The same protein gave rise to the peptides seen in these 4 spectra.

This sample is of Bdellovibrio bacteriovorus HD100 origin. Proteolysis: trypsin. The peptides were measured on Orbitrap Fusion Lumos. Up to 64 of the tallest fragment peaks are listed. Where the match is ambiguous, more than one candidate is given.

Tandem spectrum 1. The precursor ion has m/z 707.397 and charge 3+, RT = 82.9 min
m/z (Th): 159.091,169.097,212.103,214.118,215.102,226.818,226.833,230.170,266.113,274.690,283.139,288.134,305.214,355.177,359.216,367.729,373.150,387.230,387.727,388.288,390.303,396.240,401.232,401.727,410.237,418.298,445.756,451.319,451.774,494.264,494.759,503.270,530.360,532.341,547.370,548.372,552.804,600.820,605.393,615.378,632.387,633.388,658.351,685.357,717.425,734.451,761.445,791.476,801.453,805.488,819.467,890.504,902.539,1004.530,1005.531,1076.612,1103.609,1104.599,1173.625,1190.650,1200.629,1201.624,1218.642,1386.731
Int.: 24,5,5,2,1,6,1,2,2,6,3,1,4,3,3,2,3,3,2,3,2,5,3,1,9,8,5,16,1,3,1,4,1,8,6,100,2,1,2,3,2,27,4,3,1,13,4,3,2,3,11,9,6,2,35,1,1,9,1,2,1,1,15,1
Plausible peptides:
#1 [TMTpro]-INTWADVNPAWPK[TMTpro] (confident)
Ion assignments: {"y2": 548.372, "b6": 1005.531, "b3": 633.388, "imm. W": 159.091, "y1": 451.319, "b8": 1218.642, "y3": 734.451, "b4": 819.467, "b5": 890.504, "b7": 1104.599, "b1": 418.298, "b2": 532.341, "y5": 902.539, "y2++": 274.690, "int. PA": 169.097, "int. NP": 212.103, "tag ion": 305.214, "b3-H2O": 615.378, "a4": 791.476, "int. NPA": 283.139, "int. PAW": 355.177, "y3-NH3++": 359.216, "int. WAD": 373.150, "y4": 805.488, "a1": 390.303, "b4-H2O": 801.453, "y3++": 367.729, "a8": 1190.650, "int. VN": 214.118, "a3": 605.393, "y3-NH3": 717.425, "b8-NH3": 1201.624, "int. DV": 215.102, "y5++": 451.774, "b10": 1386.731, "int. TW": 288.134, "y2-H2O": 530.360, "b8-H2O": 1200.629}

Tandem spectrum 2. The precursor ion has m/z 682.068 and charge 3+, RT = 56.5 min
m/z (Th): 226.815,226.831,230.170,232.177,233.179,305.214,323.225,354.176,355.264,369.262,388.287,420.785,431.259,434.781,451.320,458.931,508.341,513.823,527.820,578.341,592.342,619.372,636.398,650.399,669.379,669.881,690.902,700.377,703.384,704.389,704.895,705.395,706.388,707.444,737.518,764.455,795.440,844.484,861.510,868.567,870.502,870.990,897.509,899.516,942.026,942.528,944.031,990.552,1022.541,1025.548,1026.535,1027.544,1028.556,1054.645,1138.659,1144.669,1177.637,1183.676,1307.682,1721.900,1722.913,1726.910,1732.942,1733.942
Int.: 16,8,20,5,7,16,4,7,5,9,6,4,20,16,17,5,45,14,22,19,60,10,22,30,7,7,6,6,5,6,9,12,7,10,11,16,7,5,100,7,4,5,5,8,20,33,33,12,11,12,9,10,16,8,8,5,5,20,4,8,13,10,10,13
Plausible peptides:
#1 [TMTpro]-K[TMTpro]MWEPGAQGK[TMTpro] (confident)
Ion assignments: {"y6": 861.510, "b4++": 592.342, "y2": 508.341, "y3": 636.398, "b3++": 527.820, "b4": 1183.676, "y6++": 431.259, "y1": 451.320, "y5": 764.455, "b2++": 434.781, "tag ion": 305.214, "y7": 990.552, "b7++ isotope": 705.395, "b1": 737.518, "y3-NH3": 619.372, "b1++": 369.262, "b7++": 704.895, "int. PGAQ": 354.176, "b6++ isotope": 669.881, "b6++": 669.379, "y6-NH3": 844.484, "y9": 1307.682}

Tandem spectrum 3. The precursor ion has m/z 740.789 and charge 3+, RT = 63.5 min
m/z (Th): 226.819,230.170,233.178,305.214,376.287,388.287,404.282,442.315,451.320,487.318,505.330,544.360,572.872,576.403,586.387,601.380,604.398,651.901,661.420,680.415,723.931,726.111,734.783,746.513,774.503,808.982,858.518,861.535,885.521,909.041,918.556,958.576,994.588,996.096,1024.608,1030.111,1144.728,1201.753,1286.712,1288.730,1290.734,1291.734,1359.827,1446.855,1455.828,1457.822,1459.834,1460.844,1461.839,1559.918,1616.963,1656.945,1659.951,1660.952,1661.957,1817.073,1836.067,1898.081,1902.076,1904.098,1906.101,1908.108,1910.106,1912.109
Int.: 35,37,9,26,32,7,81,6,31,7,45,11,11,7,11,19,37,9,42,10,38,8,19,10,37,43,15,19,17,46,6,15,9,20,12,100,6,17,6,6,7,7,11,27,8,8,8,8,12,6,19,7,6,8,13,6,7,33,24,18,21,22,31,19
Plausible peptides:
#1 [TMTpro]-VTVGISGTGGGFK[TMTpro]K[TMTpro] (confident)
Ion assignments: {"b1": 404.282, "y13++": 909.041, "b2": 505.330, "y11++": 808.982, "b4": 661.420, "y9++": 723.931, "b3": 604.398, "b5": 774.503, "a1": 376.287, "y1": 451.320, "y9": 1446.855, "tag ion": 305.214, "prec-H2O+++": 734.783, "y6++": 601.380, "y11": 1616.963, "b6": 861.535, "b13++": 885.521, "y6": 1201.753, "y12++": 858.518, "y8": 1359.827, "b3-H2O": 586.387, "y4++": 544.360, "y5++": 572.872, "a5": 746.513, "y8++": 680.415, "y7++": 651.901, "a3": 576.403, "b2-H2O": 487.318, "y2++": 442.315, "y5": 1144.728, "b7": 918.556, "y13": 1817.073}

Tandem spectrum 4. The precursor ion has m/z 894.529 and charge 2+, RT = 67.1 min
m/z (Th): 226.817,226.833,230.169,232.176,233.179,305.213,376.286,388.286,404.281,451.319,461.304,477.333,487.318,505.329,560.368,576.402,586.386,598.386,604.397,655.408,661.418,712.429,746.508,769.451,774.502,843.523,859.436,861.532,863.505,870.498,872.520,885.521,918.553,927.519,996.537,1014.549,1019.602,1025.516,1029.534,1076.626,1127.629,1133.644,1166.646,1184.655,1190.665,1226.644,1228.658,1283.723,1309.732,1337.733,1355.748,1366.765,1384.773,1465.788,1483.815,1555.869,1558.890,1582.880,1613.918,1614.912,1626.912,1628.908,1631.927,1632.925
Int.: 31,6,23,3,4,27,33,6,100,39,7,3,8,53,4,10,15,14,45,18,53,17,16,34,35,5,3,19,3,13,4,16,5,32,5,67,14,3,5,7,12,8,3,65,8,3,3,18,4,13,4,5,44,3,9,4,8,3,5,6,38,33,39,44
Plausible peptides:
#1 [TMTpro]-VTVGISGTGGGFK[TMTpro] (confident)
Ion assignments: {"b1": 404.281, "y8": 1014.549, "y10": 1184.655, "b2": 505.329, "b4": 661.418, "b3": 604.397, "y12": 1384.773, "y1": 451.319, "b5": 774.502, "y5": 769.451, "a1": 376.286, "y7": 927.519, "tag ion": 305.213, "b6": 861.532, "y11": 1283.723, "y3": 655.408, "y4": 712.429, "prec-H2O++": 885.521, "a5": 746.508, "b3-H2O": 586.386, "y2": 598.386, "b8": 1019.602, "b12": 1337.733, "y6": 870.498, "y9": 1127.629, "a3": 576.402, "b10": 1133.644, "b2-H2O": 487.318, "b11": 1190.665, "b9": 1076.626, "y12-H2O": 1366.765, "b7": 918.553, "y8-H2O": 996.537, "b6-H2O": 843.523, "a12": 1309.732, "a2": 477.333, "y10-H2O": 1166.646}

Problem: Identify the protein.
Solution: Phosphate-binding protein (pstS, Q6MMH3).

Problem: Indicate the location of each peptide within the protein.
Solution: VTVGISGTGGGFK (54-66), VTVGISGTGGGFKK (54-67), KMWEPGAQGK (128-137), INTWADVNPAWPK (138-150).

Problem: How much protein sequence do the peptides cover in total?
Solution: They cover 37 of 333 residues (11%).